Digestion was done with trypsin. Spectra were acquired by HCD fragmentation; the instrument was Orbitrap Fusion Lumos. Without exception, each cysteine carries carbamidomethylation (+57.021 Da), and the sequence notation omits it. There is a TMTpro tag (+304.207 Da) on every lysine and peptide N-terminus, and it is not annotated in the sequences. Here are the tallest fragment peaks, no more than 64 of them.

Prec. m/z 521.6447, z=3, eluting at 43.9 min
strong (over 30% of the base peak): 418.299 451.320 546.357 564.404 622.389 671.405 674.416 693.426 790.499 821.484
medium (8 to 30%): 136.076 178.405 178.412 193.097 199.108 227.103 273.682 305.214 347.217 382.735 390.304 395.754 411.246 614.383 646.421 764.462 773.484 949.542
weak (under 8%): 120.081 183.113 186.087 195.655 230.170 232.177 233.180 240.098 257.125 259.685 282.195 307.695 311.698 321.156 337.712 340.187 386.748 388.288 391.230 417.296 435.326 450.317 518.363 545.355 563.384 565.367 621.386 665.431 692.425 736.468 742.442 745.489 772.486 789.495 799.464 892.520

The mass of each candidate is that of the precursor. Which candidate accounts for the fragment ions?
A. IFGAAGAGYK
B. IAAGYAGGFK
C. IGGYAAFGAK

Option: A; peptide: IFGAAGAGYK.

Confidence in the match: firm, 99%
Annotated peaks: imm(F) at 120.081; imm(Y) at 136.076; internal GAG at 186.087; internal GAAG at 257.125; cleaved tag at 305.214; y2²⁺ at 307.695; a1 at 390.304; b1 at 418.299; y1 at 451.320; b2 at 565.367; y2 at 614.383; b3 at 622.389; a4 at 665.431; y3 at 671.405; b4 at 693.426; a5 at 736.468; y4 at 742.442; b5 at 764.462; y5 at 799.464; b6 at 821.484; b7 at 892.520; b8 at 949.542